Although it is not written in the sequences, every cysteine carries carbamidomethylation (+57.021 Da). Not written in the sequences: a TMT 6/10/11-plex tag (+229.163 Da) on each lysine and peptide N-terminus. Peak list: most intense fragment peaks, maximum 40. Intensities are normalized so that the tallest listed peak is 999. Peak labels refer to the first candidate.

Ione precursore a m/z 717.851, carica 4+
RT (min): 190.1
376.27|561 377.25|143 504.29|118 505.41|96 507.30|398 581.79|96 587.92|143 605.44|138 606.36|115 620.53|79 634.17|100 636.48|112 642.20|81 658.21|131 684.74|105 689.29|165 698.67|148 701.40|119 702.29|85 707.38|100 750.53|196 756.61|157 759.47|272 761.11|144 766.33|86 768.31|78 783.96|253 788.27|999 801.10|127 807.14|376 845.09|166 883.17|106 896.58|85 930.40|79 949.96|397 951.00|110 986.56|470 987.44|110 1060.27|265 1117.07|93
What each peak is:
376.27 → y1 +K
507.30 → y2 +M
636.48 → y3 +E
750.53 → y4 +N
756.61 → b9^2
807.14 → b10^2 +T
930.40 → b12^2 +MD
986.56 → b13^2 +I
1060.27 → b14^2 +F
1117.07 → b15^2 +N
707.38 → b9-H3PO4^2
377.25 → y1+i
Sequence: EDGVMS[+79.9663]PEKTMDIFNEMK
P(correct): 0.98
Chemical formula: C112[13C]12H202N24[15N]3O41PS3
Cleavages seen: 8 of 17
Protein match: Reticulon-4 (Rtn4, Q99P72)
Taxon: Mus musculus
Observed mass: 2867.375 Da

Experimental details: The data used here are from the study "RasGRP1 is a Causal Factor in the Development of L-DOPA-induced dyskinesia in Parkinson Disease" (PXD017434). The biological material was derived from Mus musculus. Conditions of this sample: material: striatum; treatment: L-DOPA; extract: phosphopeptide enrichment (Fe-NTA). Protease used: trypsin. Fragmentation: CID; instrument: Orbitrap Fusion. MS2 resolution: low (0.5 m/z tolerance).